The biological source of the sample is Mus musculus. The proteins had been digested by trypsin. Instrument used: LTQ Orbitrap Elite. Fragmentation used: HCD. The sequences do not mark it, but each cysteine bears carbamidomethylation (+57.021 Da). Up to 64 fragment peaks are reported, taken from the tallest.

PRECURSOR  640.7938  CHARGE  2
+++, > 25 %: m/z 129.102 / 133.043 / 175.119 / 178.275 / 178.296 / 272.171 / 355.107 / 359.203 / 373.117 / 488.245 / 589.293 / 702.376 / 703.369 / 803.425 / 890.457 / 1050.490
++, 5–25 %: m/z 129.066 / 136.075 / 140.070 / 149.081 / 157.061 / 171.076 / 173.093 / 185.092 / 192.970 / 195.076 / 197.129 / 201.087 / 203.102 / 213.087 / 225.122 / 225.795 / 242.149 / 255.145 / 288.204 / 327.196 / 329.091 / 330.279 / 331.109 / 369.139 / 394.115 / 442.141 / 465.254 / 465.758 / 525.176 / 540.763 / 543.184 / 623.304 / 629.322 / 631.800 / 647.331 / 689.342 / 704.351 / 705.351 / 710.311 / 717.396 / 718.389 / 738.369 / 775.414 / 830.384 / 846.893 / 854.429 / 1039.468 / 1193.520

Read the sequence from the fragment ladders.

The neutral mass is 1279.573 Da for the 2+ precursor at m/z 640.7938.

The y series is read from the C-terminus and starts from water plus a proton (19.018):
y1 175.119: +156.101 = R
y2 272.171: +97.052 = P
y3 359.203: +87.032 = S
y4 488.245: +129.042 = E
y5 589.293: +101.048 = T
y6 702.376: +113.083 = L/I
y7 803.425: +101.049 = T
y8 890.457: +87.032 = S
y9 1050.490: +160.033 = C(+57.02)
Remaining mass between the last y ion and MH+: 230.09 = a gap that could be E + T, or M + V

That gives [gap 230.09]CSTLTESPR; these steps do not settle the rest. L stands for leucine or isoleucine, which have the same mass.

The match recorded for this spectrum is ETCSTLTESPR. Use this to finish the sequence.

230.09 Da is ET, whose residues add up to 230.090.
Its calculated mass is 1279.571 Da, and the precursor gives 1279.573.

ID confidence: 0.99
Peak assignments: 133.043 is Imm-C(cam); 175.119 is y1; 185.092 is int SP; 203.102 is a2; 213.087 is b2-H2O; 255.145 is y2-NH3; 272.171 is y2; 359.203 is y3; 373.117 is b3-H2O; 488.245 is y4; 589.293 is y5; 702.376 is y6; 803.425 is y7; 890.457 is y8; 1050.490 is y9